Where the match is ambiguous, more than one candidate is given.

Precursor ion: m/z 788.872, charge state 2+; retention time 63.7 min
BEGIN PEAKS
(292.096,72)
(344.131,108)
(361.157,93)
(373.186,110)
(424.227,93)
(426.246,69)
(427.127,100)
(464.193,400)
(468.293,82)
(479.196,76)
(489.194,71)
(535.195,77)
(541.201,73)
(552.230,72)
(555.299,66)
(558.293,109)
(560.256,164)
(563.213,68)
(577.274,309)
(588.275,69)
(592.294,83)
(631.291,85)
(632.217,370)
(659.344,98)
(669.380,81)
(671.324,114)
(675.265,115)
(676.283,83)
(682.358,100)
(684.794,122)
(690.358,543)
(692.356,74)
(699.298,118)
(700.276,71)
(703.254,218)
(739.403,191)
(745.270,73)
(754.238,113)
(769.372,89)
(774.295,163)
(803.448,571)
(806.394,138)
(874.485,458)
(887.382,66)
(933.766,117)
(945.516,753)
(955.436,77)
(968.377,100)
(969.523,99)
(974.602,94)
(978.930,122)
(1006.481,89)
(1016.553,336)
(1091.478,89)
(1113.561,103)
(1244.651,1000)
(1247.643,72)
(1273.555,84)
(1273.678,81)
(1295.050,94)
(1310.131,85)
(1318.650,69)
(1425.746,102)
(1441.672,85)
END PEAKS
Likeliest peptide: GC[Carbamidomethyl]DPMAAALLIEC[Carbamidomethyl]R
Chance of being right: 0.99
Other possibilities: none in contention
Elemental formula: C64H109N19O21S3
Theoretical neutral mass: 1575.7208 Da
Explained intensity: 56%
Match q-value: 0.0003
Assigned peaks:
BEGIN PEAKS
(292.096,72) (?)
(344.131,108) (?)
(361.157,93) (?)
(373.186,110) (?)
(424.227,93) (?)
(426.246,69) (?)
(427.127,100) (?)
(464.193,400) (y(3))
(468.293,82) (?)
(479.196,76) (?)
(489.194,71) (?)
(535.195,77) (?)
(541.201,73) (?)
(552.230,72) (?)
(555.299,66) (internal-PMAAAL)
(558.293,109) (?)
(560.256,164) (y(4)-NH3)
(563.213,68) (?)
(577.274,309) (y(4))
(588.275,69) (?)
(592.294,83) (?)
(631.291,85) (?)
(632.217,370) (b(6))
(659.344,98) (?)
(669.380,81) (?)
(671.324,114) (y(12)-H2O++)
(675.265,115) (?)
(676.283,83) (?)
(682.358,100) (?)
(684.794,122) (?)
(690.358,543) (y(5))
(692.356,74) (?)
(699.298,118) (?)
(700.276,71) (?)
(703.254,218) (b(7))
(739.403,191) (?)
(745.270,73) (?)
(754.238,113) (?)
(769.372,89) (?)
(774.295,163) (b(8))
(803.448,571) (y(6))
(806.394,138) (?)
(874.485,458) (y(7))
(887.382,66) (b(9))
(933.766,117) (?)
(945.516,753) (y(8))
(955.436,77) (?)
(968.377,100) (?)
(969.523,99) (?)
(974.602,94) (?)
(978.930,122) (?)
(1006.481,89) (?)
(1016.553,336) (y(9))
(1091.478,89) (?)
(1113.561,103) (b(11))
(1244.651,1000) (y(11))
(1247.643,72) (?)
(1273.555,84) (?)
(1273.678,81) (?)
(1295.050,94) (?)
(1310.131,85) (?)
(1318.650,69) (?)
(1425.746,102) (?)
(1441.672,85) (?)
END PEAKS

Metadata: The digesting enzyme was trypsin. Measured on Q Exactive.